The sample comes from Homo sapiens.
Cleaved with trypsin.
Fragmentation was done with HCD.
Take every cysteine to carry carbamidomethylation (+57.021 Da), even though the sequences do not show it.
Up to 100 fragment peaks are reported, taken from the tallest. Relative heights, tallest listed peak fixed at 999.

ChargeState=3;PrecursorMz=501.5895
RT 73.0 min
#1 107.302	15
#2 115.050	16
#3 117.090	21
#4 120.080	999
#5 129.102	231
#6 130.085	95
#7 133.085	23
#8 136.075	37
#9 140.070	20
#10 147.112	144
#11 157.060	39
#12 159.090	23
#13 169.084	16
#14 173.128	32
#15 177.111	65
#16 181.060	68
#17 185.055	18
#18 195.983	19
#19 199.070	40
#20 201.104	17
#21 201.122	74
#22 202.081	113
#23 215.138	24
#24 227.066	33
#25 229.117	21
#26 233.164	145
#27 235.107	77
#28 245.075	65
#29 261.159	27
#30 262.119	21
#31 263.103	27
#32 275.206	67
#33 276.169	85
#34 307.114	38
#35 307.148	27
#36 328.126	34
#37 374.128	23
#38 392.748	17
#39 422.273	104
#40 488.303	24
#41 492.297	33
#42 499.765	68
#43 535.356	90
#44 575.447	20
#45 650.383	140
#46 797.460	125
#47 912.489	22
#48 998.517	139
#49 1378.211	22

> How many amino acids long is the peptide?
Residues: 12.

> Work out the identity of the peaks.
[(120.080, "immonium F"), (129.102, "y1-H2O"), (130.085, "y1-NH3"), (147.112, "y1"), (173.128, "internal LS-CO"), (201.122, "internal LS"), (202.081, "internal SN"), (227.066, "b2-H2O"), (229.117, "internal DI"), (233.164, "internal FL-CO"), (245.075, "b2"), (261.159, "internal FL"), (262.119, "internal NF"), (275.206, "y2"), (276.169, "internal FK"), (374.128, "b3-H2O"), (422.273, "y3"), (499.765, "y8 2+"), (535.356, "y4"), (650.383, "y5"), (998.517, "y8")]

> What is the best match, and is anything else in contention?
EDFLSNFDIFKK
Posterior probability: 0.99

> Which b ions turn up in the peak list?
b2.